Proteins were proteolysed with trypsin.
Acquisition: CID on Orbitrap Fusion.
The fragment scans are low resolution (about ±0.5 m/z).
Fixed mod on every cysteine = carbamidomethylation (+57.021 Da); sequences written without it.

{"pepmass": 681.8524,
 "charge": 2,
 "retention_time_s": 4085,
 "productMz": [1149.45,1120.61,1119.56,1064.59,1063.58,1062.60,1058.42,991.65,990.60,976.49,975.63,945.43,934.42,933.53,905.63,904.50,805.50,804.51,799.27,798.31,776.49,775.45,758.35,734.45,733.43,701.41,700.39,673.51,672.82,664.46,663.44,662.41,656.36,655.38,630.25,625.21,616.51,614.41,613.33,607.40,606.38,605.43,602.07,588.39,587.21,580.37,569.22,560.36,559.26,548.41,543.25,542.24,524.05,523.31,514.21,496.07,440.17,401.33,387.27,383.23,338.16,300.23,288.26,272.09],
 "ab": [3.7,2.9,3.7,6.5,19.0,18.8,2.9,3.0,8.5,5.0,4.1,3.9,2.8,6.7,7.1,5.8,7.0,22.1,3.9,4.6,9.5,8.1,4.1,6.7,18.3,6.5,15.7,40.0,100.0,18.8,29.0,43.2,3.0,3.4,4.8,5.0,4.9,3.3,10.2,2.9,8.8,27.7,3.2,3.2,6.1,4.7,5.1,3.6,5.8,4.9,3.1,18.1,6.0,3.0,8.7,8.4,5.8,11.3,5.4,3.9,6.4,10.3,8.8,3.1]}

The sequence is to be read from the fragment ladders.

A neutral mass of 1361.690 Da follows from the precursor at m/z 681.8524 with charge 2+.

The y ions, taken from the C-terminus, build up from water plus a proton (19.018):
y2 288.26: +269.24 = a gap that could be L/I + R
y3 401.33: +113.07 = L/I
y4 548.41: +147.08 = F
y5 605.43: +57.02 = G
y6 733.43: +128.00 = K/Q
y7 804.51: +71.08 = A
y8 990.60: +186.09 = W
y9 1119.56: +128.96 = E
Gap between the last y ion and the whole peptide (MH+): 243.14 = a gap that could be D + K/Q, or E + N, or G + W, or R + S

The b series goes from the N-terminus, and its starting value is a proton (1.007):
b 559.26: +558.25 = a gap that this step does not resolve
b 630.25: +70.99 = A
b 758.35: +128.10 = K/Q

Putting the steps together: <243.14>EWA(K/Q)GFL<269.24>. This is not a full sequence. Leu and Ile weigh the same, so both are written L.

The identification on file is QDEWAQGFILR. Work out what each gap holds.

243.14 Da is QD, whose residues add up to 243.086.
269.24 Da is LR, whose residues add up to 269.185.
Total: 1361.673 Da calculated, 1361.690 Da from the precursor.

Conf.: firm, 99%
Fragment annotation: [(288.26, "y2 +LR"), (401.33, "y3 +I"), (548.41, "y4 +F"), (605.43, "y5 +G"), (733.43, "y6 +Q"), (804.51, "y7 +A"), (990.60, "y8 +W"), (496.07, "y8++"), (1119.56, "y9 +E"), (559.26, "b4"), (630.25, "b5 +A"), (758.35, "b6 +Q"), (383.23, "y3-H2O"), (542.24, "b4-NH3"), (613.33, "b5-NH3"), (798.31, "b7-NH3"), (945.43, "b8-NH3"), (1058.42, "b9-NH3"), (672.82, "precursor-H2O++"), (543.25, "b4-NH3 isotope"), (606.38, "y5 isotope"), (614.41, "b5-NH3 isotope"), (734.45, "y6 isotope"), (805.50, "y7 isotope"), (991.65, "y8 isotope"), (1120.61, "y9 isotope")]